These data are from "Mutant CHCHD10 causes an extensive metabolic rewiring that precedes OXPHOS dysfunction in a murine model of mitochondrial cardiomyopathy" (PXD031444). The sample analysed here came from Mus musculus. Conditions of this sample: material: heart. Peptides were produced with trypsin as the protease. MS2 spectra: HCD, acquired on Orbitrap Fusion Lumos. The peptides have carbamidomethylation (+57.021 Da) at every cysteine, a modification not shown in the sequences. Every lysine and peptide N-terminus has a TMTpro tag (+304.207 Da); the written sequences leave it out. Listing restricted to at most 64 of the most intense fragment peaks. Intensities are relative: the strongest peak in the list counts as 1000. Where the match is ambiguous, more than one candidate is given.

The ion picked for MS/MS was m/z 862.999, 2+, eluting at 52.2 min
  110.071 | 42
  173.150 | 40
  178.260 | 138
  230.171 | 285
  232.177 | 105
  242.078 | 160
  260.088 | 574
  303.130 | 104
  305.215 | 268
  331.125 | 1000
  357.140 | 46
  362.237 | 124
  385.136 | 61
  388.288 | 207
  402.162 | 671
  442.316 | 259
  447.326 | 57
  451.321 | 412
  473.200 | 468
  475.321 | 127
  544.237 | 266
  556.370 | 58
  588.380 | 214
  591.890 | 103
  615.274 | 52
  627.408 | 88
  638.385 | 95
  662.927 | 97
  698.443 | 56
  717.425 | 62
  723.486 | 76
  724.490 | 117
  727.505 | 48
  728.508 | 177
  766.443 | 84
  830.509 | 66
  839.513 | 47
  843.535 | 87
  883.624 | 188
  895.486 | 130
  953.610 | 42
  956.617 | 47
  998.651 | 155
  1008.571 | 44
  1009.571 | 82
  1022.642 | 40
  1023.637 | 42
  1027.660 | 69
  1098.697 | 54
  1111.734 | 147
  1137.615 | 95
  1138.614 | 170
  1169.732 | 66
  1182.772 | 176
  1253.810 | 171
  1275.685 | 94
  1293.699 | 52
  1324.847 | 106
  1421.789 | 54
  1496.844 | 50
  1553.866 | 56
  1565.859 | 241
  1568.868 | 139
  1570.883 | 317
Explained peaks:
- imm(H), 110.071
- whole tag, 305.215
- b1+, 362.237
- a2+, 447.326
- y1+, 451.321
- b2+, 475.321
- y2+, 588.380
- b3+, 638.385
- y3+, 717.425
- b4+, 766.443
- y4+, 830.509
- b5+, 895.486
- b6+, 1008.571
- b7+, 1137.615
Sequence: GLYQELEHK (confidence 99%)
Modified residues: only the fixed ones | Molecular formula: C66[13C]14H127N15[15N]4O22 | Theoretical neutral mass: 1723.9754 Da | Intensity explained: 19% | Residues the ladder does not order: none